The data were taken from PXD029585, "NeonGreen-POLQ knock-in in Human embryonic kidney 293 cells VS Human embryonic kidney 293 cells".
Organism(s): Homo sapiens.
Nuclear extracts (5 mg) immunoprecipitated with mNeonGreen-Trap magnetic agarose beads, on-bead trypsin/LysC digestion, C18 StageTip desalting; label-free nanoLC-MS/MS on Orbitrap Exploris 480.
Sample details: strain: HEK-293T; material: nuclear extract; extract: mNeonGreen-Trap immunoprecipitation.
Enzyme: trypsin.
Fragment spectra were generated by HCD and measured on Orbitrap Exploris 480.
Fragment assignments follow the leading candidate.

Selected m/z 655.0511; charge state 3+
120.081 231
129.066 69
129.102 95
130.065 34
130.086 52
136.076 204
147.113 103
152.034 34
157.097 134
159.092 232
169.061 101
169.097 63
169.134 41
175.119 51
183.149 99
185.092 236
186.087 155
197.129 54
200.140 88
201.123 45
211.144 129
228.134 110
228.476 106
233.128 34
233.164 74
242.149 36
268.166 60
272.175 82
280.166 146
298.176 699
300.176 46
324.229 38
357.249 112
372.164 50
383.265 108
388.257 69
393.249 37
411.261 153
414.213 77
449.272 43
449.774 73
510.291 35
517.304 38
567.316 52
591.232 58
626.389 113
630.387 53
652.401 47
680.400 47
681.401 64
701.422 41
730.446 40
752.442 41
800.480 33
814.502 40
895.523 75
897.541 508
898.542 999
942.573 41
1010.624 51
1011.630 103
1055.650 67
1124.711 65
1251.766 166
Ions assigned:
immonium W	159.092
y11	1251.766
b2	186.087
y11++	626.389
y3	357.249
y1	147.113
b2-NH3	169.061
y1-H2O	129.102
y9	1055.650
y1-NH3	130.086
b3	372.164
y6	701.422
y8	942.573
y7	814.502
Match: GQWINLPVLQLTKDPLK
Chance of being right: 99%
Calculated mass: 1962.1302 Da; Precursor mass error: +0.6 ppm; Backbone bonds with an ion: 9 of 16; Species: Homo sapiens; Measured neutral mass: 1962.131 Da
Likely also present: SPLLPAVLEGLAK (2+, m/z 654.40): b2 185.092, b3 298.176, y4 388.257, b4 411.261, y9 897.541, y10 1010.624